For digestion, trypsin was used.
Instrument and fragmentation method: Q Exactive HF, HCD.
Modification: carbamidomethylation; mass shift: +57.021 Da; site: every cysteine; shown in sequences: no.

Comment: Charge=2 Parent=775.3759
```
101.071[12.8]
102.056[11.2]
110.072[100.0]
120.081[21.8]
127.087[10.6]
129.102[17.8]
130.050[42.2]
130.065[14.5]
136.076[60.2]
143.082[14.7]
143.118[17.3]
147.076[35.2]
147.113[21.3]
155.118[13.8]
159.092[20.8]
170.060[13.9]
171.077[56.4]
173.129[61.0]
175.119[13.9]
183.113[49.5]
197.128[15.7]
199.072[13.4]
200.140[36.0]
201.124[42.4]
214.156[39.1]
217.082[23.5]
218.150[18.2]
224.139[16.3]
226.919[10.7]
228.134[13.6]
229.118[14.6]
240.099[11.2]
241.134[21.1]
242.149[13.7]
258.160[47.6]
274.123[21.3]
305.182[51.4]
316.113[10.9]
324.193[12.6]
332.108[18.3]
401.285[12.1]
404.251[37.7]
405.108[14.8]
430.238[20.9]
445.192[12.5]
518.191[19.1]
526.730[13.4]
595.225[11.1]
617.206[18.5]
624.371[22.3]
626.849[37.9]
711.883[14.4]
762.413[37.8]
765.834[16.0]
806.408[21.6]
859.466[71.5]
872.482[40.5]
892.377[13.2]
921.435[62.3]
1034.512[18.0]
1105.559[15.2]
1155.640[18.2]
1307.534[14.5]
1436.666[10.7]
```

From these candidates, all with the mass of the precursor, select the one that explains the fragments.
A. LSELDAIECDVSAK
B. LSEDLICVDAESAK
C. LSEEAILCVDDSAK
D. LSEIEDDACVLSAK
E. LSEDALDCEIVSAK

LSEDALDCEIVSAK, option E. b and y ions with a match: 7 for A, 7 for B, 5 for C, 5 for D and 11 for E.

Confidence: confident, 99%
Identified fragments: imm. E = 102.056, y1-H2O = 129.102, y1 = 147.113, a2 = 173.129, b2-H2O = 183.113, y2-H2O = 200.140, b2 = 201.124, y2 = 218.150, y3 = 305.182, internal EDA = 316.113, internal SED = 332.108, y4 = 404.251, internal DCE = 405.108, b4 = 445.192, internal LDCE = 518.191, y7 = 806.408, y8 = 921.435, y9 = 1034.512, y10 = 1105.559, y13 = 1436.666